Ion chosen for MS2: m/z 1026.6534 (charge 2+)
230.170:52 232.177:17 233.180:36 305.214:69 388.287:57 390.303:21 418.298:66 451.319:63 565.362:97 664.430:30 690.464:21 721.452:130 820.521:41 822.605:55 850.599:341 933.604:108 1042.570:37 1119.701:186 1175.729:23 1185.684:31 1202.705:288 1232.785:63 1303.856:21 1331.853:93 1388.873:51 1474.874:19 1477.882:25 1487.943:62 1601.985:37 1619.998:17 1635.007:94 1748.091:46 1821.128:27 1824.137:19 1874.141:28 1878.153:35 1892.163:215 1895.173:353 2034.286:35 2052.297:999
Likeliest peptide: [TMTpro]-LK[TMTpro]PGDLVGVNK[TMTpro]
Estimated confidence: very strong
PTMs: a TMTpro tag on the N-terminus, a TMTpro tag on K2 and a TMTpro tag on K11; Error: -0.1 ppm; Intensity explained: 74%; Cleavages seen: 8 of 10; Species: Rattus norvegicus
Annotated peaks: 451.319 [y1]; 565.362 [y2]; 664.430 [y3]; 721.452 [y4]; 820.521 [y5]; 933.604 [y6]; 1202.705 [y9]; 1635.007 [y10]; 418.298 [b1]; 850.599 [b2]; 1119.701 [b5]; 1232.785 [b6]; 1331.853 [b7]; 1388.873 [b8]; 1487.943 [b9]; 1601.985 [b10]; 1185.684 [y9-NH3]; 390.303 [a1]; 822.605 [a2]; 1303.856 [a7]; 2052.297 [precursor]; 305.214 [cleaved tag]

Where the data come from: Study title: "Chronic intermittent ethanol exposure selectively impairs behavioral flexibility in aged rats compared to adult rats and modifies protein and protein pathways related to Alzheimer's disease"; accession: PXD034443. Source organism: Rattus norvegicus. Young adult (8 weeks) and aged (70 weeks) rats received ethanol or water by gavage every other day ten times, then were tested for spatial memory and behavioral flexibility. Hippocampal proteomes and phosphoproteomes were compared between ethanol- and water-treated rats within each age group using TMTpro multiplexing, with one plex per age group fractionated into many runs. Recorded for this sample: material: hippocampus; time: aged (70 weeks old at start); tmt mix: ethanol gavage and water gavage rats; fraction: 19. Digested with trypsin. The measurements were made on Q Exactive HF.